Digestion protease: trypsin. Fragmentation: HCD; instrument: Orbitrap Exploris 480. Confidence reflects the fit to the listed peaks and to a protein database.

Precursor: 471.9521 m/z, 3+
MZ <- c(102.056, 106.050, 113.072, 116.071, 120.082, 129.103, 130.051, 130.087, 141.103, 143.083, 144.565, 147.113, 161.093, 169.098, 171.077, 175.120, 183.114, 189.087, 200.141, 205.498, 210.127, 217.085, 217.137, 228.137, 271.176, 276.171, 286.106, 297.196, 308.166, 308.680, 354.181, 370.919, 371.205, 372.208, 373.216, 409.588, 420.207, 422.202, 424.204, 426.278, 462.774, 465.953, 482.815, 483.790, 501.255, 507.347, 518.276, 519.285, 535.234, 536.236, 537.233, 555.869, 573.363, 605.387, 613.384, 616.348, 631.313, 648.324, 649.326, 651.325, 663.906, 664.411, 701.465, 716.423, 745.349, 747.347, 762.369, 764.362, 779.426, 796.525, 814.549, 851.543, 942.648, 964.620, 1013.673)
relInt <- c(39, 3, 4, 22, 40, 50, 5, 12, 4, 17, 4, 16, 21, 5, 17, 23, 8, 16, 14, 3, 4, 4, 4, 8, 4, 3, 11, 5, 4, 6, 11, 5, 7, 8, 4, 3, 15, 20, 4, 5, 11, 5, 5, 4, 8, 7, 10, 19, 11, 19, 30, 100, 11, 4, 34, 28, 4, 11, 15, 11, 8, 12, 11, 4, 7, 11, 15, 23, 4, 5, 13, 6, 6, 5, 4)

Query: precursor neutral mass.
1412.834 Da, found by subtracting 1.00728 from the m/z and multiplying the difference by 3.

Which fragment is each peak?
y1 +K (147.113) | y5 (573.363) | y6 +K (701.465) | y7 +I (814.549) | y8 +K (942.648) | y9 +A (1013.673) | y9^2 (507.347) | y10^2 +P (555.869) | y11^2 +D (613.384) | y12^2 +T (663.906) | b2 +ST (189.087) | y1-18 (129.103) | y1-17 (130.087) | y7-18 (796.525) | b2-18 (171.077) | b3-18 (286.106) | a2 (161.093) | precursor-18^3 (465.953) | internal PAK (297.196) | imm E (102.056) | y12^2 iso1 (664.411)

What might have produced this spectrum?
{"STDPAKIKAELIK": 0.99}

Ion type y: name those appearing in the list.
y1, y5, y6, y7, y8, y9, y10, y11 and y12.

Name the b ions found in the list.
b2.